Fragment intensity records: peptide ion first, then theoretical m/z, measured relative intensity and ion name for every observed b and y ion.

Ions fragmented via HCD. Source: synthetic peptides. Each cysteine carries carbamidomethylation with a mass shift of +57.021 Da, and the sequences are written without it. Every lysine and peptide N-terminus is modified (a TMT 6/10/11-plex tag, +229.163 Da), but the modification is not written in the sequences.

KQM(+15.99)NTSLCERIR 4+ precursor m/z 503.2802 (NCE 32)
175.119 = 999 [y1]
222.656 = 250 [y3++]
488.786 = 250 [b4++]
574.973 = 250 [b10+++]
582.826 = 250 [b6++]

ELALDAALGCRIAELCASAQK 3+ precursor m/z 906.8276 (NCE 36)
359.213 = 624 [b1]
376.276 = 500 [y1]
472.297 = 437 [b2]
504.334 = 187 [y2]
543.334 = 562 [b3]
575.371 = 187 [y3]
656.418 = 187 [b4]
662.403 = 250 [y4]
700.382 = 125 [b11++]
733.441 = 187 [y5]
771.445 = 812 [b5]
842.482 = 187 [b6]
846.940 = 62 [y13++]
856.964 = 250 [b14++]
893.471 = 250 [y6]
903.482 = 125 [y14++]
913.519 = 375 [b7]
939.000 = 125 [y15++]
974.519 = 999 [y16++]
993.521 = 125 [b16++]
1006.555 = 250 [y7]
1026.603 = 187 [b8]
1032.032 = 187 [y17++]
1072.556 = 125 [b18++]
1083.625 = 62 [b9]
1088.574 = 250 [y18++]
1124.093 = 250 [y19++]
1135.598 = 125 [y8]
1172.104 = 125 [b20++]
1180.635 = 312 [y20++]
1206.635 = 187 [y9]
1319.719 = 125 [y10]

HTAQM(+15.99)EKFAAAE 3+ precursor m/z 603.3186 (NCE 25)
148.060 = 444 [y1]
219.098 = 666 [y2]
290.135 = 277 [y3]
334.190 = 388 [b4++]
361.172 = 222 [y4]
367.229 = 111 [b1]
407.708 = 388 [b5++]
468.277 = 55 [b2]
472.229 = 388 [b6++]
508.240 = 277 [y5]
539.314 = 333 [b3]
571.292 = 111 [y8++]
635.321 = 111 [y9++]
650.858 = 999 [b7++]
667.372 = 166 [b4]
724.392 = 555 [b8++]
759.911 = 943 [b9++]
795.429 = 832 [b10++]
830.948 = 333 [b11++]
865.498 = 166 [y6]
994.541 = 55 [y7]
1141.576 = 55 [y8]

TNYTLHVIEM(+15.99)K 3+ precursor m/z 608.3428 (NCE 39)
331.218 = 40 [b1]
376.276 = 350 [y1]
445.261 = 120 [b2]
480.261 = 539 [b6++]
523.311 = 70 [y2]
529.795 = 130 [b7++]
586.337 = 20 [b8++]
608.324 = 280 [b3]
652.354 = 150 [y3]
709.372 = 649 [b4]
765.438 = 170 [y4]
822.456 = 999 [b5]
864.506 = 50 [y5]
959.515 = 50 [b6]

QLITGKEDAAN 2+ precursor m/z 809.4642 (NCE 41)
133.061 = 20 [y1]
358.229 = 999 [b1]
471.313 = 799 [b2]
550.366 = 60 [b6++]
584.397 = 460 [b3]
614.887 = 100 [b7++]
672.400 = 929 [b8++]
685.445 = 180 [b4]
707.919 = 140 [b9++]
742.466 = 130 [b5]
743.438 = 120 [b10++]
876.462 = 50 [y6]
933.484 = 120 [y7]
1034.532 = 210 [y8]
1147.616 = 110 [y9]
1260.700 = 110 [y10]

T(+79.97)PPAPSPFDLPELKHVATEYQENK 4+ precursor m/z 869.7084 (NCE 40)
376.276 = 539 [y1]
411.184 = 999 [b1]
490.319 = 380 [y2]
619.361 = 380 [y3]
676.327 = 569 [b4]
715.397 = 60 [y14+++]
747.420 = 230 [y4]
860.412 = 180 [b6]
903.002 = 100 [y11++]
910.483 = 200 [y5]
959.544 = 110 [y12++]
1022.550 = 110 [y23+++]
1024.065 = 60 [y13++]
1039.526 = 120 [y6]
1072.591 = 559 [y14++]
1129.133 = 90 [y15++]
1140.573 = 180 [y7]
1186.647 = 60 [y16++]
1211.611 = 270 [y8]
1219.560 = 80 [b9]
1308.707 = 60 [y18++]
1310.679 = 110 [y9]
1447.738 = 80 [y10]

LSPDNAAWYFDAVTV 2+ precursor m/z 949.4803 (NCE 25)
219.134 = 170 [y2]
318.202 = 50 [y3]
343.254 = 60 [b1]
430.286 = 60 [b2]
642.366 = 60 [b4]
756.409 = 40 [b5]
827.446 = 170 [b6]
898.483 = 999 [b7]
1084.562 = 989 [b8]
1247.626 = 360 [b9]
1394.694 = 90 [b10]
1509.721 = 50 [b11]
1580.758 = 100 [b12]
1679.827 = 30 [b13]

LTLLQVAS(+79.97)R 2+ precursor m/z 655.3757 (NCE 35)
175.119 = 440 [y1]
343.254 = 849 [b1]
444.302 = 350 [b2]
557.386 = 599 [b3]
670.470 = 679 [b4]
798.529 = 999 [b5]
897.597 = 440 [b6]
968.634 = 70 [b7]

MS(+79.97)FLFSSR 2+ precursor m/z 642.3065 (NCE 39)
175.119 = 999 [y1]
262.151 = 210 [y2]
349.183 = 320 [y3]
361.211 = 549 [b1]
496.251 = 310 [y4]
528.209 = 40 [b2]
609.336 = 220 [y5]
756.404 = 410 [y6]
788.362 = 150 [b4]

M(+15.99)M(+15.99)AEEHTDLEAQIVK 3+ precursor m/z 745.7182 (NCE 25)
358.747 = 10 [y4++]
376.276 = 450 [y1]
475.344 = 999 [y2]
495.715 = 130 [b6++]
524.241 = 30 [b2]
546.239 = 130 [b7++]
588.428 = 569 [y3]
603.752 = 450 [b8++]
660.294 = 270 [b9++]
691.896 = 40 [y10++]
716.487 = 450 [y4]
724.815 = 340 [b10++]
756.417 = 40 [y11++]
760.334 = 440 [b11++]
787.524 = 529 [y5]
824.363 = 519 [b12++]
853.363 = 70 [b5]
880.905 = 260 [b13++]
916.567 = 290 [y6]
930.439 = 80 [b14++]
990.422 = 40 [b6]
1029.651 = 100 [y7]
1144.677 = 110 [y8]
1245.725 = 70 [y9]
1519.661 = 10 [b11]